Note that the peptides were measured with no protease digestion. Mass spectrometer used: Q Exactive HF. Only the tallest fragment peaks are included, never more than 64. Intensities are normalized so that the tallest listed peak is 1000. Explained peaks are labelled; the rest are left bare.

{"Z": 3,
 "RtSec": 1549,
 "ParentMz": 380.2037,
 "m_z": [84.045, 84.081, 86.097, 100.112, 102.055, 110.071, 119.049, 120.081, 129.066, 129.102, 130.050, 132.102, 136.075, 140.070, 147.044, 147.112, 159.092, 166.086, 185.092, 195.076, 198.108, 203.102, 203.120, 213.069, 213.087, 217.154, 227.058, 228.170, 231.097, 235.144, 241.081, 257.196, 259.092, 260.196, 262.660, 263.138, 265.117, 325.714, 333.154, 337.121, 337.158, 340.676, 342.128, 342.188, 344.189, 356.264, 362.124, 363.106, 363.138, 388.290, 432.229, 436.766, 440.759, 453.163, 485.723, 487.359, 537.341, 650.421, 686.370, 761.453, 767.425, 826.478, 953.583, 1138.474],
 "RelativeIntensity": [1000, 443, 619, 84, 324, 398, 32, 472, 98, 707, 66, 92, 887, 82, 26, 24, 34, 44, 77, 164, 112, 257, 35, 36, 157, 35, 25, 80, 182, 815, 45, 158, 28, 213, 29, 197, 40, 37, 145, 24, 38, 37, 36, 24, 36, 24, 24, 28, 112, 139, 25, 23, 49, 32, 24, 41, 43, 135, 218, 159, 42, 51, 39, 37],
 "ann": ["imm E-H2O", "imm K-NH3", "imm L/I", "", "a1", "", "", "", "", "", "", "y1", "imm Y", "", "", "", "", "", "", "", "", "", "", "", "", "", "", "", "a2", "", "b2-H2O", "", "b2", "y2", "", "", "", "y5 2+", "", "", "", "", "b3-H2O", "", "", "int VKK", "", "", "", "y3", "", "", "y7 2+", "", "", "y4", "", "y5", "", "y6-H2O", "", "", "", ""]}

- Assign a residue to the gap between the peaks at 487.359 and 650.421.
  Delta = 163.062; match: tyrosine (Y) (residue mass 163.063).

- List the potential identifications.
  EETEYVKKI
Match confidence: 99%
Alternatives: none close

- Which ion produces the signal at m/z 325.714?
  Ion: y5 2+. m/z: 325.714. Corresponds to the last 5 residues (YVKKI), charge 2+.

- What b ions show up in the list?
  b2.

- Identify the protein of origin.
  Coiled-coil domain-containing protein 68 (CCDC68, Q9H2F9), residues 32 to 40.